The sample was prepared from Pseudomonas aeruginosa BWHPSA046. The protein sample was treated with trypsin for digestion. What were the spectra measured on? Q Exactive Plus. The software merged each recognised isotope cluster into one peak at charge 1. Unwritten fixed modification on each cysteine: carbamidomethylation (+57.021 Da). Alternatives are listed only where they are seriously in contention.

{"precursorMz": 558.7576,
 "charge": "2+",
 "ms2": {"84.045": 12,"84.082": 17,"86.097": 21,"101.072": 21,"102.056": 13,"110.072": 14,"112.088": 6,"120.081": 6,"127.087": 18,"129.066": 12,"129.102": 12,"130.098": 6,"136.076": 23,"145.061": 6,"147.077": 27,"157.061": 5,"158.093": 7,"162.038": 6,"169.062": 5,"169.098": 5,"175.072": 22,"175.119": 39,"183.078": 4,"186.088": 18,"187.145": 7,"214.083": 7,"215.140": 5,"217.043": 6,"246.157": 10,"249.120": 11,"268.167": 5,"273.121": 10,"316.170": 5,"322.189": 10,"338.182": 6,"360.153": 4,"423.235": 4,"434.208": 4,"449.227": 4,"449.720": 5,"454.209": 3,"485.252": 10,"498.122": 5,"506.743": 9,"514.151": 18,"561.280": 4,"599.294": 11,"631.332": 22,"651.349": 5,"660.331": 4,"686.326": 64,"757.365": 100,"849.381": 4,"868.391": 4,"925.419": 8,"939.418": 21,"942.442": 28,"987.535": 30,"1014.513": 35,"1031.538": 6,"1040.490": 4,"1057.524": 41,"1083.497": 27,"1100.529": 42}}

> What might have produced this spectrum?
SSGQASNYFR, 99%

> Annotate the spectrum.
757.365 is y_6; 686.326 is y_5; 175.119 is y_1; 942.442 is y_8; 147.077 is a_2; 136.076 is Y immonium; 175.072 is b_2; 101.072 is Q immonium; 186.088 is int(GQ); 84.045 is Q-NH3 immonium; 599.294 is y_4; 273.121 is int(SGQ); 485.252 is y_3; 322.189 is y_2; 925.419 is y_8-NH3; 158.093 is y_1-NH3; 214.083 is b_3-H2O; 120.081 is F immonium; 112.088 is R-NH3 immonium; 145.061 is int(SG); 157.061 is b_2-H2O; 360.153 is b_4; 868.391 is y_7-NH3; 434.208 is y_7-H2O 2+